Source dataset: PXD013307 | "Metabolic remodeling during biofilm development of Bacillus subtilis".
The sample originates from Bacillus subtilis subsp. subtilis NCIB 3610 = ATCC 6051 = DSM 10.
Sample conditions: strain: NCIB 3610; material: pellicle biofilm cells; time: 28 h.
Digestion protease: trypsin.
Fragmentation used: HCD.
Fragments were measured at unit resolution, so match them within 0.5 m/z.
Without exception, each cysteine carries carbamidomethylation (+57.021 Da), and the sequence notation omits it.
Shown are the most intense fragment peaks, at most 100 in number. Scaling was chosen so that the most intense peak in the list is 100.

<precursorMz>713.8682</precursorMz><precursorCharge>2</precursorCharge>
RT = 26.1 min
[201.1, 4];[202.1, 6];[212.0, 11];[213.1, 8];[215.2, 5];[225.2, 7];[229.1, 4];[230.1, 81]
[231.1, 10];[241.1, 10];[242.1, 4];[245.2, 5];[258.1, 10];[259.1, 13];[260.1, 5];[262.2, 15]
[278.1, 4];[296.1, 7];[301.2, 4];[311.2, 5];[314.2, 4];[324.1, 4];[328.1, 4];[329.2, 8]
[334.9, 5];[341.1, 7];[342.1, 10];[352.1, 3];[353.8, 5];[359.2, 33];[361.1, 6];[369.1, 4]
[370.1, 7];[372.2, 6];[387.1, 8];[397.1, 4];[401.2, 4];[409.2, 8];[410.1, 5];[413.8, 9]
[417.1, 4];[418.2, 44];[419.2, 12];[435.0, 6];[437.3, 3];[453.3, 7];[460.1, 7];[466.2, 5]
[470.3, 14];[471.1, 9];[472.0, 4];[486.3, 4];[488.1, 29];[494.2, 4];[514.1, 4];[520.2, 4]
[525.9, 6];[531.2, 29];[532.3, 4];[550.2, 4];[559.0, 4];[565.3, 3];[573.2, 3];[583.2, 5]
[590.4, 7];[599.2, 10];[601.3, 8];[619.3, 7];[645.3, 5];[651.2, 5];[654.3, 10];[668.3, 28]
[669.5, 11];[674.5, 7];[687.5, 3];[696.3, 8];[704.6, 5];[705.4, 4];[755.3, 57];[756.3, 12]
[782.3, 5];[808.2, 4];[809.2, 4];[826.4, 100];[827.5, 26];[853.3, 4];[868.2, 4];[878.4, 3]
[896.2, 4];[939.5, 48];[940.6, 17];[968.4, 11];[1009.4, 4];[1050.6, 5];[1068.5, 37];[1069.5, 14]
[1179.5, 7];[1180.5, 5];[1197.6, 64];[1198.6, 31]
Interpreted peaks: 262.2: y2 +SR, 361.1: y3 +V, 418.2: y4 +G, 531.2: y5 +I, 668.3: y6 +H, 755.3: y7 +S, 826.4: y8 +A, 413.8: y8^2+, 939.5: y9 +I, 1068.5: y10 +E, 1197.6: y11 +E, 599.2: y11^2+, 230.1: b2 +TQ, 359.2: b3 +E, 488.1: b4 +E, 601.3: b5 +I, 1009.4: b9, 245.2: y2-NH3, 401.2: y4-NH3, 1050.6: y10-H2O, 1179.5: y11-H2O, 212.0: b2-H2O, 341.1: b3-H2O, 342.1: b3-NH3, 583.2: b5-H2O, 654.3: b6-H2O, 878.4: b8-H2O, 202.1: a2, 460.1: a4, 573.2: a5, 470.3: y9^2+ or b4-H2O, 419.2: y4 iso1, 532.3: y5 iso1, 756.3: y7 iso1, 827.5: y8 iso1, 940.6: y9 iso1, 1069.5: y10 iso1, 1198.6: y11 iso1
Suggested sequence: TQEEIASHIGVSR
Estimated probability: 99%
Alternative assignments: none close
Modifications: none
Molecular formula: C59H99N19O22
Precursor error: +0.4 ppm
Order not fixed by the main ion series: T1-Q2, S12-R13